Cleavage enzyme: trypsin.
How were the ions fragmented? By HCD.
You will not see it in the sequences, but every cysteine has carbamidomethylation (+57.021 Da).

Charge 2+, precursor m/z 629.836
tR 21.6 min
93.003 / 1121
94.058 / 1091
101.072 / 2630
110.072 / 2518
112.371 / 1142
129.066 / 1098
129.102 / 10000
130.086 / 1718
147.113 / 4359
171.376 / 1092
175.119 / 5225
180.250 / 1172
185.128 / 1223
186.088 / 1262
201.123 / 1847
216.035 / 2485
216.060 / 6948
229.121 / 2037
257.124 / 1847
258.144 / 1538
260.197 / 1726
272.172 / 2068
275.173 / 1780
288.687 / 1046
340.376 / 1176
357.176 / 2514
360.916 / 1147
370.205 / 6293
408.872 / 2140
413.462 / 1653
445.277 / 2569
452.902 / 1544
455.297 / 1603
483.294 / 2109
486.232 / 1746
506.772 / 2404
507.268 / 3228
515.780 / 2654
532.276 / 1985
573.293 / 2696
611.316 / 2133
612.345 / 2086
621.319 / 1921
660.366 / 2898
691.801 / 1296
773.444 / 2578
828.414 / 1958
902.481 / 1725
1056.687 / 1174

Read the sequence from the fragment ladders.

Neutral precursor mass: 1257.657 Da, from m/z 629.836 at charge 2+.

Reading the y ions from the C-terminus, with water plus a proton (19.018) as the start:
y1 147.113: +128.095 = K
y2 275.173: +128.060 = Q
y4 532.276: +257.103 = possibly A + W, or C(+57.02) + P, or E + Q
y5 660.366: +128.090 = K
y6 773.444: +113.078 = L/I
y7 902.481: +129.037 = E
Whole peptide (MH+) minus the last y ion: 356.18 = an unassigned stretch

b ions: N-terminus first, starting mass one proton (1.007):
b2 229.121: +228.114 = possibly D + L/I, or E + V
b3 357.176: +128.055 = Q

Sequence with mass gaps: <228.114>QELK<257.103>QK. L is written for L/I.

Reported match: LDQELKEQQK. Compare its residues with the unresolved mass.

LD accounts for the 228.114 gap (calc. 228.111).
EQ accounts for the 257.103 gap (calc. 257.101).
Its calculated mass is 1257.656 Da, and the precursor gives 1257.657.

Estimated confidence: firm, 99%
Peak labels:
- 147.113: y1+
- 275.173: y2+
- 532.276: y4+
- 660.366: y5+
- 773.444: y6+
- 902.481: y7+
- 515.780: y8++
- 573.293: y9++
- 229.121: b2+
- 357.176: b3+
- 129.102: y1-H2O+
- 130.086: y1-NH3+
- 258.144: y2-NH3+
- 506.772: y8-H2O++
- 507.268: y8-NH3++
- 201.123: a2+
- 621.319: precursor-NH3++
- 101.072: Imm-Q